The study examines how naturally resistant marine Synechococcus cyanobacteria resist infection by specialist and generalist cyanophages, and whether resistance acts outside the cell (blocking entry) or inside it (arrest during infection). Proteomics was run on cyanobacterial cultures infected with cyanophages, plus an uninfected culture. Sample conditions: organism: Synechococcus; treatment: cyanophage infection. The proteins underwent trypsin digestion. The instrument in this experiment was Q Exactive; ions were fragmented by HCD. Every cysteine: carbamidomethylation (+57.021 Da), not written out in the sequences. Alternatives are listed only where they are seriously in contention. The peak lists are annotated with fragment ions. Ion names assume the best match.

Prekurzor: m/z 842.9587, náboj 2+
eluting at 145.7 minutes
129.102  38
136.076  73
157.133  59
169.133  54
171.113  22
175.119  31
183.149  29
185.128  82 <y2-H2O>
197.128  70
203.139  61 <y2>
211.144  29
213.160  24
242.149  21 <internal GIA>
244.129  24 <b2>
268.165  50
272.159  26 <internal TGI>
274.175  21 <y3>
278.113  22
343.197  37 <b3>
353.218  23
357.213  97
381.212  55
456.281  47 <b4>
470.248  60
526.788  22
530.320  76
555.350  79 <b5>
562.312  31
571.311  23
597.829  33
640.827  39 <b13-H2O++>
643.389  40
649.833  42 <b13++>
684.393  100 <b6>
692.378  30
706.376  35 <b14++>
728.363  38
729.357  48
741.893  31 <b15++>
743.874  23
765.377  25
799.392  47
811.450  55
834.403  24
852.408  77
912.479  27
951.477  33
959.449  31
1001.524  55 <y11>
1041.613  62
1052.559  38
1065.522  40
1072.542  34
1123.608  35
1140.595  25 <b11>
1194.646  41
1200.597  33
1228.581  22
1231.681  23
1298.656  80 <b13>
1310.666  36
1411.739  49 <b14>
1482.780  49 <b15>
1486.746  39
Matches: {"DKVIVEPTSGNTGIALA": 0.99}
Calculated mass: 1683.9043 Da
Explained intensity: 33%
Backbone bonds with an ion: 9 of 16
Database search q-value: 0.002
Peptide ends: one end was not made by the enzyme